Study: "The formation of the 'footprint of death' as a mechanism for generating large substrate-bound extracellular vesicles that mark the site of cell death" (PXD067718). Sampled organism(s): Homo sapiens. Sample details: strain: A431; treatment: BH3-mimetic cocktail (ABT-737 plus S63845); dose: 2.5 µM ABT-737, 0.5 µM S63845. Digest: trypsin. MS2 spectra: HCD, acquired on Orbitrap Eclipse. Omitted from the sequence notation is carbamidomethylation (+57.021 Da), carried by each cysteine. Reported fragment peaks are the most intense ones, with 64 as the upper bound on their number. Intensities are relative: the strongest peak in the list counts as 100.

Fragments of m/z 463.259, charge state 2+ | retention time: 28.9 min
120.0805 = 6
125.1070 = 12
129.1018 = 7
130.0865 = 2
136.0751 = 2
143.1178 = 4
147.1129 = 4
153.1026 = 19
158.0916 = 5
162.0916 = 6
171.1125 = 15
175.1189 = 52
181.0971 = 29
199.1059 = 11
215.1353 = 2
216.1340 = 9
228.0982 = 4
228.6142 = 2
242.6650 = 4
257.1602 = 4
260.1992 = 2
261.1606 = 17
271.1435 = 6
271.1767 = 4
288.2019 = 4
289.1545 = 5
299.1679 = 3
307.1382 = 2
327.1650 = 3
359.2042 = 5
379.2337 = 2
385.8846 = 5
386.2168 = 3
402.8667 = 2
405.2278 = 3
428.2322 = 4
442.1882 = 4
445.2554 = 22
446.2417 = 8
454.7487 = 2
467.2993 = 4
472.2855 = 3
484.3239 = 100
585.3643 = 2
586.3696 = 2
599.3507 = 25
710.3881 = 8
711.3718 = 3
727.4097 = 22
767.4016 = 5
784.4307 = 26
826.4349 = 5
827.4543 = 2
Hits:
  [+42.0106]-VGQDPVLR: 85%
  something else: 15%
Modifications: acetylation on the N-terminus
Elemental formula: C40H68N12O13
Share of listed intensity explained: 63%
Cleavages seen: 6 of 7
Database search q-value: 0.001
From protein: Single-stranded DNA-binding protein, mitochondrial (SSBP1, Q04837)
Order not shown by the fragments: P5-V6
Ions assigned: y1-NH3 at 158.09 | a2 at 171.11 | y1 at 175.12 | b2-H2O at 181.10 | b2 at 199.11 | y4++ at 242.67 | y2-NH3 at 271.18 | y2 at 288.20 | a3 at 299.17 | b3 at 327.17 | b4 at 442.19 | prec-NH3++ at 454.75 | y4-NH3 at 467.30 | y4 at 484.32 | y5 at 599.35 | y6-NH3 at 710.39 | y6 at 727.41 | y7-NH3 at 767.40 | y7 at 784.43